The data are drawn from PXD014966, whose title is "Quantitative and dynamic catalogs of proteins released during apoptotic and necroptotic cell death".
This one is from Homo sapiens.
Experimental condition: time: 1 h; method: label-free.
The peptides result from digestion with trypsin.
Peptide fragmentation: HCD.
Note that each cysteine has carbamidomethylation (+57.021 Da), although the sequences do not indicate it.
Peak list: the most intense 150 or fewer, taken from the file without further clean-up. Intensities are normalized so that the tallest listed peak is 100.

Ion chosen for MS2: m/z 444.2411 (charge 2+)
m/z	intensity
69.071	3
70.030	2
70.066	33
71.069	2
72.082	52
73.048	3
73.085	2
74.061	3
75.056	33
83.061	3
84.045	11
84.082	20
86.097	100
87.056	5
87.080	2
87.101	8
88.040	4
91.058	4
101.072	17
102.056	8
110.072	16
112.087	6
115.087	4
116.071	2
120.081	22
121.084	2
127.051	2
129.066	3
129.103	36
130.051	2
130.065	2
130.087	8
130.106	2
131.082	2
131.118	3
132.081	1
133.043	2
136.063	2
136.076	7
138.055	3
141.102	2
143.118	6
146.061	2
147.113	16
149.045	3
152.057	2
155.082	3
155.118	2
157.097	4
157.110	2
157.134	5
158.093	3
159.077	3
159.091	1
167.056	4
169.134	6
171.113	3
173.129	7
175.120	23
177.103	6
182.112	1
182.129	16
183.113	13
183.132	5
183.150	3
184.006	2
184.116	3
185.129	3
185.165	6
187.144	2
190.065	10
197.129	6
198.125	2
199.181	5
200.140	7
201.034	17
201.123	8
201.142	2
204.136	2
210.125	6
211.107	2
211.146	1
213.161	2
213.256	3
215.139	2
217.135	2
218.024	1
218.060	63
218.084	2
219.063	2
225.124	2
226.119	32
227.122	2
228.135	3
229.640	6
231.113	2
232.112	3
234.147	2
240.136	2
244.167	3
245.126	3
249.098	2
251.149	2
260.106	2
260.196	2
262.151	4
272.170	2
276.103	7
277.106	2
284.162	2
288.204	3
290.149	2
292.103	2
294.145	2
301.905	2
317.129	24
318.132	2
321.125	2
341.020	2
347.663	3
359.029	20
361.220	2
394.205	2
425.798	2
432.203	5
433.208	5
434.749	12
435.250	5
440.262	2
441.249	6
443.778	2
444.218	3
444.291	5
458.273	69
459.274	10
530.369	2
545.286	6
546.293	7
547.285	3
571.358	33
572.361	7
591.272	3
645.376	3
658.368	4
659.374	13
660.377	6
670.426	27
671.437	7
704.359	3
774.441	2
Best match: GCVLPVSR
Conf.: 99%
Mods: only the fixed ones; Calculated mass: 886.4695 Da; Matched intensity: 47%; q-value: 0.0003; Source protein: Beta/gamma crystallin domain-containing protein 1 (CRYBG1, Q9Y4K1); Species: Homo sapiens; Residues the ladder does not order: G1-C2
Fragment assignments:
* 175.120 = y1
* 262.151 = y2
* 361.220 = y3
* 458.273 = y4
* 229.640 = y4^2
* 571.358 = y5
* 670.426 = y6
* 218.060 = b2
* 317.129 = b3
* 157.110 = y1-H2O
* 158.093 = y1-NH3
* 245.126 = y2-NH3
* 440.262 = y4-H2O
* 441.249 = y4-NH3
* 190.065 = a2
* 169.134 = PV-CO internal
* 183.150 = LP-CO internal
* 185.165 = VL-CO internal
* 197.129 = PV internal
* 211.146 = LP internal
* 213.161 = VL internal
* 232.112 = CV-CO internal
* 260.106 = CV internal
* 284.162 = PVS internal
* 70.066 = immonium P
* 72.082 = immonium V
* 86.097 = immonium L/I
* 112.087 = immonium R-NH3
* 133.043 = immonium C(cam)
* 71.069 = immonium P+i
* 73.085 = immonium V+i
* 87.101 = immonium L/I+i
* 219.063 = b2+i
* 318.132 = b3+i
* 459.274 = y4+i
* 572.361 = y5+i